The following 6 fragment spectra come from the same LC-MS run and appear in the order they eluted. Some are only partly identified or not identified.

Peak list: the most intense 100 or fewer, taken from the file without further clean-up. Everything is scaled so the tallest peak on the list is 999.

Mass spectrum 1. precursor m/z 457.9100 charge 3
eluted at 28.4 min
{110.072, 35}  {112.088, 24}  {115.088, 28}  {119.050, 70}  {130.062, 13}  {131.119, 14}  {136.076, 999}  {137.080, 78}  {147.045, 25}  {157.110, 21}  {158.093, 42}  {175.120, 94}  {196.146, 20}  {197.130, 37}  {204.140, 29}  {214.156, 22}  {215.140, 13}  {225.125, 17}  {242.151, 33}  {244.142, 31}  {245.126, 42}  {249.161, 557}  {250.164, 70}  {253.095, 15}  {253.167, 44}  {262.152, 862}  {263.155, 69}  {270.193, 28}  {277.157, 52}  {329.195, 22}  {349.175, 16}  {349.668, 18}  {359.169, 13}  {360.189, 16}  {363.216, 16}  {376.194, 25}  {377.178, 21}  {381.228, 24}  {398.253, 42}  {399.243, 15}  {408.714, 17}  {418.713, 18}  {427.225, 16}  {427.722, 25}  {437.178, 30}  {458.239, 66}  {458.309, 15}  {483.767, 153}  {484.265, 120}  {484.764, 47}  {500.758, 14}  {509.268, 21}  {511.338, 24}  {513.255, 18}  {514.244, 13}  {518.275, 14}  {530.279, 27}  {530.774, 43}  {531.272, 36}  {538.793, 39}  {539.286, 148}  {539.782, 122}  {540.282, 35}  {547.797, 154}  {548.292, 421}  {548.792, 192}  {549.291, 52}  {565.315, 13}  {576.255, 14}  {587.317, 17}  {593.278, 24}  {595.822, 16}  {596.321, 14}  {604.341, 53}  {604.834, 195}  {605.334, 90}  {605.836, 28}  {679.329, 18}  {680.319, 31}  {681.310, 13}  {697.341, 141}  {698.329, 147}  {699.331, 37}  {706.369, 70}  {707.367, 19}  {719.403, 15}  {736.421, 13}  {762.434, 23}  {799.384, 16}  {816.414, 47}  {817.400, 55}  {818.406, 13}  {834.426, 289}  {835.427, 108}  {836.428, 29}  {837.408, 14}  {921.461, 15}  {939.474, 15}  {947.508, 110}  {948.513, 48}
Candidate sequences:
#1 YLQ(deam)IRPSHNSR 50%
#2 YLQIRPSHN(deam)SR 50%
Protein's organism: Homo sapiens
Measured neutral mass: 1370.708 Da
Interpreted peaks, assuming the first: 110.07 (imm(H)) | 112.09 (imm(R-NH3)) | 136.08 (imm(Y)) | 137.08 (imm(Y) 13C) | 157.11 (y1-H2O) | 158.09 (y1-NH3) | 175.12 (y1) | 244.14 (y2-H2O) | 245.13 (y2-NH3) | 249.16 (a2) | 250.16 (a2 13C) | 262.15 (y2) | 263.16 (y2 13C) | 270.19 (IR internal) | 277.16 (b2) | 329.20 (b5-H2O^2) | 349.18 (y6^2) | 359.17 (y3-NH3) | 376.19 (y3) | 418.71 (y7-NH3^2) | 427.23 (y7^2) | 483.77 (y8^2) | 484.27 (y8^2 13C) | 484.76 (y8^2 13C2) | 513.26 (y4) | 539.29 (y9-H2O^2) | 548.29 (y9^2) | 548.79 (y9^2 13C) | 549.29 (y9^2 13C2) | 595.82 (y10-H2O^2) | 596.32 (y10-H2O^2 13C) | 604.83 (y10^2) | 605.33 (y10^2 13C) | 605.84 (y10^2 13C2) | 679.33 (y6-H2O) | 680.32 (y6-NH3) | 697.34 (y6)

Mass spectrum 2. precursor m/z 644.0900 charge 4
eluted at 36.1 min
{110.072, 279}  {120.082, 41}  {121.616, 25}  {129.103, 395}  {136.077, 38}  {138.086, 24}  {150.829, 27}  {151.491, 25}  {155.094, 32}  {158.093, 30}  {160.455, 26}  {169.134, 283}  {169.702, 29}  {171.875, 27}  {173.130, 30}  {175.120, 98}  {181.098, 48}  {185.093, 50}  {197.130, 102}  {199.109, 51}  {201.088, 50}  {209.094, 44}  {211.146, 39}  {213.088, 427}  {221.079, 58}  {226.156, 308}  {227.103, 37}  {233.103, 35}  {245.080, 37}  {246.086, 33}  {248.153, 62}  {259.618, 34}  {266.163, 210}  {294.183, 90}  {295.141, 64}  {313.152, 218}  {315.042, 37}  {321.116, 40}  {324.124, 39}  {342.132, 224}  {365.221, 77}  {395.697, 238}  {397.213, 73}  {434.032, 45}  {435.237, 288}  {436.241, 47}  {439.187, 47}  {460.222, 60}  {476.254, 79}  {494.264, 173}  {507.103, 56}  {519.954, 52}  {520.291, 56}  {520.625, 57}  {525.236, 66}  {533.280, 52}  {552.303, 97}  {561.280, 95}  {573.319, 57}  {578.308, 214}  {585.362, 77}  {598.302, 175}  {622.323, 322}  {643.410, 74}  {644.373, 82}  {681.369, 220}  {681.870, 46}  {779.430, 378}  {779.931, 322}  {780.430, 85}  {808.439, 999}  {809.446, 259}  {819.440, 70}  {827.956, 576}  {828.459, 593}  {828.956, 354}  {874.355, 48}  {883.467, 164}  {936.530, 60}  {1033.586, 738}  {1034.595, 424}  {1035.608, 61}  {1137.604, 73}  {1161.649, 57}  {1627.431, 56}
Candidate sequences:
#1 HKPTNPDEPPVAEQPKPLYPYR 99%
Theoretical neutral mass: 2572.3074 Da
Matched intensity: 86%
Protein's organism: Homo sapiens
Measured neutral mass: 2572.331 Da
Interpreted peaks: 110.07 (imm(H)) | 136.08 (imm(Y)) | 158.09 (y1-NH3) | 169.13 (PV-CO internal) | 175.12 (y1) | 181.10 (PT-H2O internal) | 185.09 (PD-CO internal) | 197.13 (PV internal) | 199.11 (PT internal) | 201.09 (AE internal) | 209.09 (EP-H2O internal) | 211.15 (PL internal) | 213.09 (PD internal) | 226.16 (KP internal) | 227.10 (EP internal) | 245.08 (DE internal) | 248.15 (b2-H2O) | 266.16 (b2) | 294.18 (PPV internal) | 295.14 (PTN-H2O internal) | 313.15 (PTN internal) | 342.13 (PDE internal) | 365.22 (PPVA internal) | 395.70 (b7^2) | 397.21 (PVAE internal) | 435.24 (y3) | 436.24 (y3 13C) | 439.19 (PDEP internal) | 460.22 (b8^2) | 494.26 (PPVAE internal) | 519.95 (y13^3) | 520.29 (y13^3 13C) | 520.63 (y13^3 13C2) | 525.24 (PTNPD internal) | 552.30 (y14^3) | 561.28 (b5-NH3) | 578.31 (b5) | 598.30 (y4) | 622.32 (PPVAEQ internal) | 681.37 (y11^2) | 681.87 (y11^2 13C) | 779.43 (y13^2) | 779.93 (y13^2 13C) | 780.43 (y13^2 13C2) | 808.44 (y6) | 809.45 (y6 13C) | 819.44 (y14-NH3^2) | 827.96 (y14^2) | 828.46 (y14^2 13C) | 828.96 (y14^2 13C2) | 883.47 (y15-H2O^2) | 936.53 (y7) | 1033.59 (y8) | 1034.60 (y8 13C) | 1161.65 (y9)

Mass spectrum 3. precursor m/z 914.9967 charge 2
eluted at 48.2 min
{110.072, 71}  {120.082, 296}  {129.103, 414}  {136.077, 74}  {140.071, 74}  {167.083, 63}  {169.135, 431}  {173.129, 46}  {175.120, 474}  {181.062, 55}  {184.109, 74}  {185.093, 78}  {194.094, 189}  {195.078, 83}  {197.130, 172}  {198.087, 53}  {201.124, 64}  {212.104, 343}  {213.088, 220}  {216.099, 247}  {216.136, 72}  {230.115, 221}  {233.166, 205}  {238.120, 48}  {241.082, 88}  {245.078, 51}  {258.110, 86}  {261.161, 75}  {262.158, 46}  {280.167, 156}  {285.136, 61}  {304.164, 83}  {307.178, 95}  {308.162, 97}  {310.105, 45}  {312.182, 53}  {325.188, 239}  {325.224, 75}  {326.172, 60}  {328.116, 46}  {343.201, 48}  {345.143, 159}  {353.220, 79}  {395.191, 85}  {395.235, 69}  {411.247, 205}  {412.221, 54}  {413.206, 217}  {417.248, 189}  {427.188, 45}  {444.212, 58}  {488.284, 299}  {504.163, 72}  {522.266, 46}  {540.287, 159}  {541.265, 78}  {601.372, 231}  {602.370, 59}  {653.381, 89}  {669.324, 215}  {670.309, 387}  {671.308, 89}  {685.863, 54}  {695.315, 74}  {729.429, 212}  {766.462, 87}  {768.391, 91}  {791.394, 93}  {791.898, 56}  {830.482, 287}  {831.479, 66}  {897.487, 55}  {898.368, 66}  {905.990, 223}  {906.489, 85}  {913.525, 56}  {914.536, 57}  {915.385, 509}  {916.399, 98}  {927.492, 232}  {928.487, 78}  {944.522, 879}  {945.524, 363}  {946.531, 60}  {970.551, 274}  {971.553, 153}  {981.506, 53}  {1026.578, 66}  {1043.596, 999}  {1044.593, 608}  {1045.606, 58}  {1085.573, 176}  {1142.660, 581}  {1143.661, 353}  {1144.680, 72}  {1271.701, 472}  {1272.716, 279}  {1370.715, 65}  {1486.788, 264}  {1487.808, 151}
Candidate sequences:
#1 QTLSQEVVNTQLALER 99%
Theoretical neutral mass: 1827.9690 Da
Matched intensity: 61%
Protein's organism: Homo sapiens
Measured neutral mass: 1827.979 Da
Interpreted peaks: 173.13 (LS-CO internal) | 175.12 (y1) | 198.09 (SQ-H2O internal) | 201.12 (LS internal) | 212.10 (b2-H2O) | 213.09 (b2-NH3) | 216.10 (SQ internal) | 230.12 (b2) | 258.11 (QE internal) | 304.16 (y2) | 325.19 (b3-H2O) | 326.17 (b3-NH3) | 343.20 (b3) | 345.14 (SQE internal) | 412.22 (b4-H2O) | 413.21 (b4-NH3) | 417.25 (y3) | 444.21 (SQEV internal) | 488.28 (y4) | 540.29 (b5-H2O) | 541.27 (b5-NH3) | 601.37 (y5) | 602.37 (y5 13C) | 669.32 (b6-H2O) | 670.31 (b6-NH3) | 671.31 (b6-NH3 13C) | 729.43 (y6) | 768.39 (b7-H2O) | 830.48 (y7) | 831.48 (y7 13C) | 905.99 (parent-H2O^2) | 906.49 (parent-H2O^2 13C) | 927.49 (y8-NH3) | 944.52 (y8) | 945.52 (y8 13C) | 946.53 (y8 13C2) | 981.51 (b9-H2O) | 1043.60 (y9) | 1044.59 (y9 13C) | 1045.61 (y9 13C2) | 1142.66 (y10) | 1143.66 (y10 13C) | 1271.70 (y11) | 1486.79 (y13)

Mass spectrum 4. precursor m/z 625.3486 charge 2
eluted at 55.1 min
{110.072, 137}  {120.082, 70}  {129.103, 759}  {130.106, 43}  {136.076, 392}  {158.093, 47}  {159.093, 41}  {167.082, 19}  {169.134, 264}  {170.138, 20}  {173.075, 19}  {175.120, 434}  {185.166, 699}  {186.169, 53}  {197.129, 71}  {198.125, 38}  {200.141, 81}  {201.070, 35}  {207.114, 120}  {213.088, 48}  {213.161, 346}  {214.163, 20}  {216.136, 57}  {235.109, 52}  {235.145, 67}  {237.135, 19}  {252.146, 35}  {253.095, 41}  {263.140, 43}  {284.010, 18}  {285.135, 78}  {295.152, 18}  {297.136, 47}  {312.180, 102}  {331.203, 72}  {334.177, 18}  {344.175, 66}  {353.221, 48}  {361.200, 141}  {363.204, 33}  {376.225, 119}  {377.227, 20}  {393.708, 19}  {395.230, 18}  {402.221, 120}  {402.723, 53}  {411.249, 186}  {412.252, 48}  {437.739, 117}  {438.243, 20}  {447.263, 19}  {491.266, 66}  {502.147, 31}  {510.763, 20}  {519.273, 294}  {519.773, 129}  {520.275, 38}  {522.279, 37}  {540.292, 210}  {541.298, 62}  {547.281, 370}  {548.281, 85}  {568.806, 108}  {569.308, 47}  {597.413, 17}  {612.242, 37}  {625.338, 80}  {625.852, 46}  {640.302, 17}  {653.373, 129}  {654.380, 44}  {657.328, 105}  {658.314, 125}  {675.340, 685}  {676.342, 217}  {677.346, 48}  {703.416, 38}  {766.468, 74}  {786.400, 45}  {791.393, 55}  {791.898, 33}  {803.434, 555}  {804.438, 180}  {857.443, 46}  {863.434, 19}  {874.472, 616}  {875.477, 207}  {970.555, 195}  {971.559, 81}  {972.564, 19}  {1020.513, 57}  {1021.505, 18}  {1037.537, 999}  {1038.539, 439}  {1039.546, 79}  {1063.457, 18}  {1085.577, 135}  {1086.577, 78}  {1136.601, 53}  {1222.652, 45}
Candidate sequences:
#1 LVYAKQWWR 99%
Theoretical neutral mass: 1248.6768 Da
Matched intensity: 70%
Protein's organism: Homo sapiens
Measured neutral mass: 1248.683 Da
Interpreted peaks: 136.08 (imm(Y)) | 158.09 (y1-NH3) | 159.09 (imm(W)) | 175.12 (y1) | 185.17 (a2) | 186.17 (a2 13C) | 200.14 (AK internal) | 207.11 (YA-CO internal) | 213.16 (b2) | 214.16 (b2 13C) | 235.11 (YA internal) | 235.15 (VY-CO internal) | 263.14 (VY internal) | 334.18 (VYA internal) | 344.18 (y2-NH3) | 361.20 (y2) | 363.20 (YAK internal) | 376.23 (b3) | 377.23 (b3 13C) | 393.71 (y5-NH3^2) | 402.22 (y5^2) | 402.72 (y5^2 13C) | 437.74 (y6^2) | 438.24 (y6^2 13C) | 447.26 (b4) | 491.27 (YAKQ internal) | 510.76 (y7-NH3^2) | 519.27 (y7^2) | 519.77 (y7^2 13C) | 520.28 (y7^2 13C2) | 547.28 (y3) | 548.28 (y3 13C) | 568.81 (y8^2) | 569.31 (y8^2 13C) | 657.33 (y4-H2O) | 658.31 (y4-NH3) | 675.34 (y4) | 676.34 (y4 13C) | 677.35 (y4 13C2) | 703.42 (b6) | 803.43 (y5) | 804.44 (y5 13C) | 857.44 (y6-NH3) | 874.47 (y6) | 875.48 (y6 13C) | 1020.51 (y7-NH3) | 1037.54 (y7) | 1038.54 (y7 13C) | 1039.55 (y7 13C2) | 1136.60 (y8)

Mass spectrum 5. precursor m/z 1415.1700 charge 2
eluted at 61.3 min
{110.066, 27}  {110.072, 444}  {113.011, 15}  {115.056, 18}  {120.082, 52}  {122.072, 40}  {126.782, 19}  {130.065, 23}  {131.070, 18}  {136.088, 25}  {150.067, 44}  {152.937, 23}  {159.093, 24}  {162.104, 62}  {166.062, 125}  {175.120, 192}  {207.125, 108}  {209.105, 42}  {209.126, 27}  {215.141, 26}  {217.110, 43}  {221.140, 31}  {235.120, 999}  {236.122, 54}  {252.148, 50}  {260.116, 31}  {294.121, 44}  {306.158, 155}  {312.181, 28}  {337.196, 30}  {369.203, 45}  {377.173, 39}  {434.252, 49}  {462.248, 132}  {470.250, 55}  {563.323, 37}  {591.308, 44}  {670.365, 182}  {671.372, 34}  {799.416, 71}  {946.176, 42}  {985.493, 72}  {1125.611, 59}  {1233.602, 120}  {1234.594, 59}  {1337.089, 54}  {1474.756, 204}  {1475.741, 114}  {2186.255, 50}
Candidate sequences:
#1 VPHAWVMTC(cam)GTDGAITFWESLTGHR 90%
Theoretical neutral mass: 2828.3163 Da
Matched intensity: 42%
Protein's organism: Homo sapiens
Measured neutral mass: 2828.325 Da
Interpreted peaks: 110.07 (imm(H)) | 120.08 (imm(F)) | 159.09 (imm(W)) | 175.12 (y1) | 306.16 (PHA internal) | 312.18 (y2) | 369.20 (y3) | 470.25 (y4) | 591.31 (b5) | 670.37 (y6) | 671.37 (y6 13C) | 799.42 (y7) | 985.49 (y8) | 1233.60 (y10) | 1234.59 (y10 13C) | 1474.76 (y13)

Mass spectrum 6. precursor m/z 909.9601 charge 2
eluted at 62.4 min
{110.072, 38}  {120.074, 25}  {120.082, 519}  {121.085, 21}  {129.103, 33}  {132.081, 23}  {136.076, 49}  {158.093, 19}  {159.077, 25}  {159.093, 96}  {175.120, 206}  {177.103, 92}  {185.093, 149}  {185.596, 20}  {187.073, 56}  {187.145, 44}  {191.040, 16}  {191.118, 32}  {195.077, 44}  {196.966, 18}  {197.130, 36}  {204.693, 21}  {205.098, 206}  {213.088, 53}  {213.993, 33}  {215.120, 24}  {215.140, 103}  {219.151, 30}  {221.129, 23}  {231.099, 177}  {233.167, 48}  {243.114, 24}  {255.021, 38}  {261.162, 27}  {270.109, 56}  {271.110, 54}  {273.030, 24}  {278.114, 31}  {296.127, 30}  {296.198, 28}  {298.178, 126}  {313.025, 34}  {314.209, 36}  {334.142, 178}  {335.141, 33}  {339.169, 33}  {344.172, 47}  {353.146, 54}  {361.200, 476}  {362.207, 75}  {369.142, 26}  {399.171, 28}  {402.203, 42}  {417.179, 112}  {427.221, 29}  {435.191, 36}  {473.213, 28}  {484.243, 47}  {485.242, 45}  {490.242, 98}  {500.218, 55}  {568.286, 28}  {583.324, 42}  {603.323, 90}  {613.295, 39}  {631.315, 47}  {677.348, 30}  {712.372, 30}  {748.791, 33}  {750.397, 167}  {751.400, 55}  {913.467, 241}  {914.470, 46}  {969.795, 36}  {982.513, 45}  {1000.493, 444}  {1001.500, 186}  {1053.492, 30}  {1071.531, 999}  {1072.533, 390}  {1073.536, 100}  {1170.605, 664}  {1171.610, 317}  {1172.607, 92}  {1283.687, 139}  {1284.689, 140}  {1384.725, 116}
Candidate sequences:
#1 FGETTLVASYFLEWR 99%
Theoretical neutral mass: 1817.8988 Da
Matched intensity: 81%
Protein's organism: Homo sapiens
Measured neutral mass: 1817.906 Da
Interpreted peaks: 120.08 (imm(F)) | 121.09 (imm(F) 13C) | 136.08 (imm(Y)) | 158.09 (y1-NH3) | 159.08 (AS internal) | 159.09 (imm(W)) | 175.12 (y1) | 177.10 (a2) | 187.07 (GE internal) | 187.15 (TL-CO internal) | 197.13 (TL-H2O internal) | 205.10 (b2) | 213.09 (ET-H2O internal) | 215.14 (TL internal) | 231.10 (ET internal) | 233.17 (FL-CO internal) | 261.16 (FL internal) | 296.20 (TLV-H2O internal) | 314.21 (TLV internal) | 334.14 (b3) | 344.17 (y2-NH3) | 361.20 (y2) | 362.21 (y2 13C) | 417.18 (b4-H2O) | 435.19 (b4) | 473.21 (y3-NH3) | 490.24 (y3) | 603.32 (y4) | 631.32 (b6-H2O) | 750.40 (y5) | 751.40 (y5 13C) | 913.47 (y6) | 914.47 (y6 13C) | 1000.49 (y7) | 1001.50 (y7 13C) | 1071.53 (y8) | 1072.53 (y8 13C) | 1073.54 (y8 13C2) | 1170.61 (y9) | 1171.61 (y9 13C) | 1172.61 (y9 13C2) | 1283.69 (y10) | 1284.69 (y10 13C) | 1384.73 (y11)

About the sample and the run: The origin of the sample is Homo sapiens. Precursor fragmentation: HCD.